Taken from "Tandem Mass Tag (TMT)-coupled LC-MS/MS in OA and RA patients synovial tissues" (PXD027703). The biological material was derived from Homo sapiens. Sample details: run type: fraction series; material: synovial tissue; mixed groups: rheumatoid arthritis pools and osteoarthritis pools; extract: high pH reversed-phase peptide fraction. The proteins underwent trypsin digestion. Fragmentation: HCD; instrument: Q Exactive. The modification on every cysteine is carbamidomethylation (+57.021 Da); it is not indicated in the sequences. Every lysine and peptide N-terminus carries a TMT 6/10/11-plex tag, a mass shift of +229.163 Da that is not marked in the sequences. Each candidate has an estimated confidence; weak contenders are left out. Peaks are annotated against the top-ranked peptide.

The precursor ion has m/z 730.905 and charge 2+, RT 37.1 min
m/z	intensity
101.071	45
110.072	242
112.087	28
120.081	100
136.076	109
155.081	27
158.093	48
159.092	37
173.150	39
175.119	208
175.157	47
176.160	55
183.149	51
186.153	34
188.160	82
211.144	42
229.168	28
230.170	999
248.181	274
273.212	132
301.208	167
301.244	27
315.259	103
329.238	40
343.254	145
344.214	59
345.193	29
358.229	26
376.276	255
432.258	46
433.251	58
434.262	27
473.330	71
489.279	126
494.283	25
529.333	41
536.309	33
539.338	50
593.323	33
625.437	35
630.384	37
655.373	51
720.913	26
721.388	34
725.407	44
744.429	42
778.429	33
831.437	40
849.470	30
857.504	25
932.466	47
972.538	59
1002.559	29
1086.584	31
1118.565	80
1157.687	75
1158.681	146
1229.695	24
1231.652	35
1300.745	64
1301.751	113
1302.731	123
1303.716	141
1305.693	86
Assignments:
mz,ion
175.119,y1 +R
489.279,y4 +NTV
831.437,y8
932.466,y9 +T
1118.565,y10 +W
343.254,b1 +L
529.333,b2 +W
630.384,b3 +T
744.429,b5 +GG
857.504,b6 +L
972.538,b7 +D
1086.584,b8 +N
158.093,y1-17
315.259,a1
112.087,immonium R-17
159.092,immonium W
230.170,cleaved tag
First choice: LWTGGLDNTVR [99%]
Modifications: only the fixed ones | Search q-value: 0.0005 | Measured neutral mass: 1459.795 Da | Residues whose order the peaks leave open: T9-V10